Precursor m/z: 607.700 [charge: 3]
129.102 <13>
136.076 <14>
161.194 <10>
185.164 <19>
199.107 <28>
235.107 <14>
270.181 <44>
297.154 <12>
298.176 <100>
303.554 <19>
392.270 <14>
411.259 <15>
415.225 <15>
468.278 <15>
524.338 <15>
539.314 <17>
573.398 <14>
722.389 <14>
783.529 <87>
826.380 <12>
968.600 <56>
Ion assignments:
- y5, 573.398
- y7, 783.529
- y7²⁺, 392.270
- y9, 968.600
- b2, 199.107
- b3, 298.176
- b4, 411.259
- b5, 468.278
- b6, 539.314
- y1-H2O, 129.102
- b9-H2O, 722.389
- a3, 270.181
Shortlist:
#1 [+27.9949]-VAVLGASGGIGQPLSLLLK - low

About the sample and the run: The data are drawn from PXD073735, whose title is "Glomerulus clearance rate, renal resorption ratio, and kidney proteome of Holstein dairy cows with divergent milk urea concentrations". Source species: Bos taurus. The sample: strain: German Holstein; material: kidney cortex and medulla; medium: total mixed ration, 15% crude protein. Proteolysis was carried out with trypsin. What were the spectra measured on? Q Exactive HF.